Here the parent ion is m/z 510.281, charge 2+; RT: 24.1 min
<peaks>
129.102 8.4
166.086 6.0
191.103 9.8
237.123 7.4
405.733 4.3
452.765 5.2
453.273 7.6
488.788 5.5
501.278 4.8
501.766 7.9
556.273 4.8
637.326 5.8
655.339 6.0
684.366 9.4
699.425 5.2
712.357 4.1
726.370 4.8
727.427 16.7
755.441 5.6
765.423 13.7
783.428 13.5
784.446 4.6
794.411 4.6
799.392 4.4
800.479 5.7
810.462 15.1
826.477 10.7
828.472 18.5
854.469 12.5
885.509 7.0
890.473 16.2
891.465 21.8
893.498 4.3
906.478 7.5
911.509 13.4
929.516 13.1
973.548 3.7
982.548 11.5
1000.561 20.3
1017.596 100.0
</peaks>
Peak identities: y1 = 166.086 | y2 = 237.123 | p-H2O 2+ = 501.278 | p-NH3 2+ = 501.766 | b5 = 556.273 | int PDTNKV = 655.339 | b6 = 684.366 | a7 = 755.441 | b7-H2O = 765.423 | b7 = 783.428 | y7 = 794.411 | a8 = 826.477 | b8 = 854.469 | y8 = 891.465
Sequences that fit:
  KPDTNKVAF - firm
Chemical formula: C46H74N12O14 | Calculated mass: 1018.5447 Da | Intensity explained: 28% | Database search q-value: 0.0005 | Protein match: Peroxynitrite isomerase THAP4 (THAP4, Q8WY91) | Location: 489-497 | Stretches of unproven order: D3-N5
Likely interfering peptide: KPRTPFTTA, 2+, precursor 509.79. Ions: y2 = 191.103 | b6 = 727.427 | b7 = 828.472 | y8 = 890.473 | b8 = 929.516

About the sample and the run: The sample comes from Homo sapiens. Sample conditions: strain: C1R.B*07:02; material: B-lymphoblastoid cells; genotype: transfected with HLA-B*07:02; treatment: uninfected; extract: HLA class I peptides immunopurified with W6/32 antibody; fraction: pool 2. No protease was used to prepare these peptides. Acquisition was done on Q Exactive.